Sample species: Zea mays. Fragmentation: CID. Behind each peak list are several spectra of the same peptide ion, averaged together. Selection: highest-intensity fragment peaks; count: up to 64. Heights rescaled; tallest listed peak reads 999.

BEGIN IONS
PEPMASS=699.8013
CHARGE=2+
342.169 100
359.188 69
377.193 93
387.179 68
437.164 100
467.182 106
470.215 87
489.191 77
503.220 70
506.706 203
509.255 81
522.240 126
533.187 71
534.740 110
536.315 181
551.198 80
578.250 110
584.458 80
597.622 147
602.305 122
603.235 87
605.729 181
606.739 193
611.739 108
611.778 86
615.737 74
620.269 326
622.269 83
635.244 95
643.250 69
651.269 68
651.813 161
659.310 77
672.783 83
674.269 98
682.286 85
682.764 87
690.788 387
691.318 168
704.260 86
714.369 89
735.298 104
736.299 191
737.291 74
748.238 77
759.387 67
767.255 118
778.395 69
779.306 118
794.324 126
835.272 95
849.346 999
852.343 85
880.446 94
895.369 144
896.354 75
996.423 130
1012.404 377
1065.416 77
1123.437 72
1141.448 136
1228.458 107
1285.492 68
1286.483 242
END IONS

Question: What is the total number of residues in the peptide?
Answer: The peptide has 12 residues.

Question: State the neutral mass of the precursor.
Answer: Result 1397.588 Da; calc: (m/z − 1.00728) × 2.

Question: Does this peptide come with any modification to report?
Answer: No, nothing to report.

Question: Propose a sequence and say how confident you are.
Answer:
- LGSEYNDNEMAR (99%)

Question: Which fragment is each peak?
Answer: 359.19 -> a4; 377.19 -> y3; 387.18 -> b4; 437.16 -> int(GSEY); 489.19 -> y4-NH3; 506.71 -> y8(2+); 603.24 -> y5-NH3; 605.73 -> y10-H2O(2+); 620.27 -> y5; 643.25 -> y11(2+); 690.79 -> p-H2O(2+); 735.30 -> y6; 779.31 -> b7; 849.35 -> y7; 1012.40 -> y8; 1123.44 -> y9-H2O; 1141.45 -> y9; 1228.46 -> y10; 1285.49 -> y11

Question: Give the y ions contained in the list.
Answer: y3, y5, y6, y7, y8, y9, y10 and y11.